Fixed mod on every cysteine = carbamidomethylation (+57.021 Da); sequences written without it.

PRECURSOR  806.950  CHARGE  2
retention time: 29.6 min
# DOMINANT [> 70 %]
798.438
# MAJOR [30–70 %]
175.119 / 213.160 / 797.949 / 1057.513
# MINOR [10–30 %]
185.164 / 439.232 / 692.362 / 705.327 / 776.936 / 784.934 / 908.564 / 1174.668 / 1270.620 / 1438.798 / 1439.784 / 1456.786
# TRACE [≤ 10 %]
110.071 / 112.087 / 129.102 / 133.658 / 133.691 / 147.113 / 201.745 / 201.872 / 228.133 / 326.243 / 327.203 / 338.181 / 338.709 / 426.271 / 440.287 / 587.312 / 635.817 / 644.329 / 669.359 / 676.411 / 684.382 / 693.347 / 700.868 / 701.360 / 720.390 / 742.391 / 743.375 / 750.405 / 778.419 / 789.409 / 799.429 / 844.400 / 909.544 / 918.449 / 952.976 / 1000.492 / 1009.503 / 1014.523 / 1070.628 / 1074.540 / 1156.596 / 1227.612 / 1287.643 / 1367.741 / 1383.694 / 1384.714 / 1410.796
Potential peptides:
  IVINVGGVRHETYR (0.99)
Molecular formula: C71H117N23O20; Calculated monoisotopic mass: 1611.8845 Da; Bonds covered: 9 of 13; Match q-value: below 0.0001; Precursor neutral mass: 1611.885 Da; Residues whose order the peaks leave open: G6-R9, H10-E11
Fragment ions: 110.071 -> Imm-H, 112.087 -> Imm-R-NH3, 175.119 -> y1, 185.164 -> a2, 213.160 -> b2, 228.133 -> internal-IN, 326.243 -> b3, 327.203 -> internal-VIN, 338.181 -> y2, 426.271 -> internal-VINV, 439.232 -> y3, 440.287 -> b4, 587.312 -> y10++, 635.817 -> y11-NH3++, 644.329 -> y11++, 692.362 -> y12-NH3++, 700.868 -> y12++, 705.327 -> y5, 750.405 -> y13++, 797.949 -> p-H2O++, 798.438 -> p-NH3++, 844.400 -> y6-NH3, 908.564 -> b9, 1000.492 -> y8-NH3, 1057.513 -> y9-NH3, 1074.540 -> y9, 1156.596 -> y10-NH3, 1174.668 -> b11, 1270.620 -> y11-NH3, 1287.643 -> y11, 1383.694 -> y12-NH3

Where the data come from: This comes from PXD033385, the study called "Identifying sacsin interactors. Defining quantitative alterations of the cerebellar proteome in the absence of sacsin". The study covers Homo sapiens and Mus musculus. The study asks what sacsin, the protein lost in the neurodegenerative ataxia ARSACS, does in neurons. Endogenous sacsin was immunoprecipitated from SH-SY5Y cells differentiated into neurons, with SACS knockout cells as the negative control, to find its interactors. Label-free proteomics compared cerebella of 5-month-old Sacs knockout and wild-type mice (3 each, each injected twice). The sample: strain: C57BL/6; material: cerebellum; genotype: wild type; extract: whole tissue lysate (8 M urea); method: Orbitrap Exploris 480. Enzyme used for proteolysis: trypsin. Fragmentation | HCD.